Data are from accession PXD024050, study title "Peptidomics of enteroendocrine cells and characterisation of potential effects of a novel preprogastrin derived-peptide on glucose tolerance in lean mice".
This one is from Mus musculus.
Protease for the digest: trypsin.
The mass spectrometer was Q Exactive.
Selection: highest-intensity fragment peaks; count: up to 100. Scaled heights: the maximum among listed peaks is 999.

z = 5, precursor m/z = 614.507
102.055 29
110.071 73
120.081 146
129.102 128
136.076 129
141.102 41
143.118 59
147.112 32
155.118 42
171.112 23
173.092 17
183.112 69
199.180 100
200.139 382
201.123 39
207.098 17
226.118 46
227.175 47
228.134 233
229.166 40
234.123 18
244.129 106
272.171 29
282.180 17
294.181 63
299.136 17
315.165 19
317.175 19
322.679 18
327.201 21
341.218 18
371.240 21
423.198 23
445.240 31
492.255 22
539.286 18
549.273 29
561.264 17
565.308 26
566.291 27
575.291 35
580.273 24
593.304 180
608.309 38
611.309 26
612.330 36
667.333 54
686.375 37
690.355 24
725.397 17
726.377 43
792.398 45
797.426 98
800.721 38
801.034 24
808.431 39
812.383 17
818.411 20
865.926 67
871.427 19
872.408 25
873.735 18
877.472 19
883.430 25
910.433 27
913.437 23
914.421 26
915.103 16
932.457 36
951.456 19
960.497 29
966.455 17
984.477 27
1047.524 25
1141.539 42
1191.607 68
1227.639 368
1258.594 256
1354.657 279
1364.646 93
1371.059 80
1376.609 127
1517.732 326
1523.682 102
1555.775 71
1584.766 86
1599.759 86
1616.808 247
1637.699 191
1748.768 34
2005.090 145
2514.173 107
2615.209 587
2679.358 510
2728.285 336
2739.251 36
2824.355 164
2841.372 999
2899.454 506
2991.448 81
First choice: NILLTDHFQYSRQGHPNSYALSRHDV (confidence 90%)
Modifications: none | Elemental formula: C135H202N42O41 | Monoisotopic mass: 3067.5013 Da | Explained intensity: 46% | Backbone bonds with an ion: 11 of 25 | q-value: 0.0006 | Protein: Solute carrier family 35 member E1 (Slc35e1, Q8CD26) | Measured neutral mass: 3067.499 Da | Order not fixed by the main ion series: N1-I2, D6-Q13, G14-H15, P16-N17, L21-D25
Interpreted peaks: 110.07: imm. H, 120.08: imm. F, 136.08: imm. Y, 183.11: internal LS-H2O, 199.18: internal IL-CO, 200.14: a2, 201.12: internal LS, 227.18: internal IL, 228.13: b2, 299.14: internal PNS, 341.22: b3, 726.38: y6, 797.43: y7, 872.41: y22^3, 960.50: y8, 984.48: b25^3, 1047.52: y9, 1258.59: y11, 1364.65: y23^2, 1616.81: b13, 2514.17: y21, 2615.21: y22, 2728.29: y23, 2824.36: y24-NH3, 2841.37: y24
Likely also present: INVYYNEATGGKYVPR, 3+, precursor 615.32. Ions: 272.17: y2, 327.20: b3, 371.24: y3, 1191.61: y11, 1517.73: y13